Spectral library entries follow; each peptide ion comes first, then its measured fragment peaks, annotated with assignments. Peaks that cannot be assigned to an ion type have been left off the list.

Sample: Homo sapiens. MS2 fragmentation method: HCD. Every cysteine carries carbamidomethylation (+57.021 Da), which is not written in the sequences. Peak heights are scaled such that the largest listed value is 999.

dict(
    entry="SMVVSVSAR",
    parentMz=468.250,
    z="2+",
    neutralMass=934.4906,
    mz_values=[158.092, 159.113, 171.149, 175.119, 187.108, 191.085, 199.145, 219.080, 231.117, 246.156, 268.165, 286.176, 300.139, 316.162, 318.148, 333.189, 389.220, 417.217, 432.257, 486.239, 519.289, 600.343, 618.358, 717.426],
    intensity_values=[13, 11, 192, 151, 18, 700, 91, 900, 14, 13, 14, 13, 11, 51, 394, 121, 13, 46, 151, 15, 999, 16, 998, 623],
    assignment=["y1-NH3", "VS-CO internal", "VV-CO internal", "y1", "VS internal", "a2", "VV internal", "b2", "MV internal", "y2", "VVS-H2O internal", "VVS internal", "b3-H2O", "y3-NH3", "b3", "y3", "a4", "b4", "y4", "b5-H2O", "y5", "y6-H2O", "y6", "y7"]
)
Certainty: 99%

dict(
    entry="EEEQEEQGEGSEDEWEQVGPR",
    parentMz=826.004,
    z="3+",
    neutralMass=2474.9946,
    mz_values=[101.072, 102.056, 159.092, 175.119, 187.072, 199.072, 217.082, 231.098, 240.098, 241.082, 245.077, 256.093, 258.109, 259.093, 272.172, 274.104, 312.167, 316.131, 329.194, 369.141, 370.124, 387.151, 388.133, 427.712, 428.262, 498.183, 516.194, 556.321, 627.225, 645.236, 667.350, 685.363, 756.267, 774.276, 871.443, 902.337, 941.348, 982.477, 1000.486, 1088.392, 1115.513, 1244.554, 1388.609],
    intensity_values=[88, 279, 420, 151, 131, 87, 94, 88, 191, 250, 126, 62, 238, 187, 286, 49, 50, 76, 999, 142, 148, 208, 87, 72, 311, 164, 105, 411, 174, 129, 52, 588, 60, 81, 553, 86, 49, 51, 207, 55, 300, 105, 114],
    assignment=["imm Q", "a1", "imm W", "y1", "GE internal", "SE-H2O internal", "SE internal", "a2", "EQ-H2O internal", "b2-H2O", "ED internal", "EGS-H2O internal", "EQ internal", "b2", "y2", "EGS internal", "y3-NH3", "EW internal", "y3", "EEQ-H2O internal", "b3-H2O", "EEQ internal", "b3", "y7-NH3(2+)", "y4", "b4-H2O", "b4", "y5", "b5-H2O", "b5", "y6-H2O", "y6", "b6-H2O", "b6", "y7", "b7", "b8-H2O", "y8-H2O", "y8", "b9", "y9", "y10", "y12"]
)
Certainty: 99%